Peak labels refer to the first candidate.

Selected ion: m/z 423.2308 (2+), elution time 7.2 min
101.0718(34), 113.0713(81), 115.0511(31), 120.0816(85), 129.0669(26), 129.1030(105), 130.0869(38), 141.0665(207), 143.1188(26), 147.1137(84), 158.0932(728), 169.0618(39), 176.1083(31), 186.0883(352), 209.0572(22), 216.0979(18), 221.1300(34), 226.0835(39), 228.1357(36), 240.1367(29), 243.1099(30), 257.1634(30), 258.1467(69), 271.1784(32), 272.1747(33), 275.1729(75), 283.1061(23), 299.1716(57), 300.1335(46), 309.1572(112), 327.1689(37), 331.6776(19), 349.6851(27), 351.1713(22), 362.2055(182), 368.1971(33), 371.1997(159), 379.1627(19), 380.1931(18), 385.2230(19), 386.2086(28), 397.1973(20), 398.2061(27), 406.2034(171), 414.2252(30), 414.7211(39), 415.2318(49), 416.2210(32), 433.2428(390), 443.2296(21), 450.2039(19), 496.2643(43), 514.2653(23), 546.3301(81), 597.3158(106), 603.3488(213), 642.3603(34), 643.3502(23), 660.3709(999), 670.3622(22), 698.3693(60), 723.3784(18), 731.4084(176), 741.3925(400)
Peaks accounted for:
| m/z | ion |
|---|---|
| 660.3709 | y7 |
| 158.0932 | a2 |
| 433.2428 | y4 |
| 186.0883 | b2 |
| 603.3488 | y6 |
| 362.2055 | y3 |
| 731.4084 | y8 |
| 129.1030 | y1-18 |
| 147.1137 | y1 |
| 546.3301 | y5 |
| 275.1729 | y2 |
| 258.1467 | y2-17 |
| 299.1716 | int. AGGI |
| 415.2318 | y4-18 |
| 300.1335 | b4 |
| 169.0618 | b2-17 |
| 226.0835 | b3-17 |
| 130.0869 | y1-17 |
| 228.1357 | int. GGI |
| 642.3603 | y7-18 |
| 101.0718 | Q immonium |
| 115.0511 | int. GG |
| 257.1634 | y2-18 |
| 414.2252 | parent-18^2+ |
| 243.1099 | b3 |
| 129.0669 | int. AG |
| 283.1061 | b4-17 |
| 643.3502 | y7-17 |
| 216.0979 | int. SQ |
Sequences that fit:
  NAGGIASQK: 0.99
Bond coverage: 8 of 8
Precursor neutral mass: 844.447 Da
Termini: one end was not made by the enzyme
Residues whose order the peaks leave open: none

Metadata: Taxon: Desulfofundulus sp. TPOSR. The sample: strain: TPOSR (DSM 110707); genome: GCF_011393055.1; material: cells; treatment: methanol (20 mM) as electron donor; time: mid-exponential phase. Cleavage enzyme: trypsin. Precursors were fragmented using HCD; instrument: Orbitrap Exploris 480.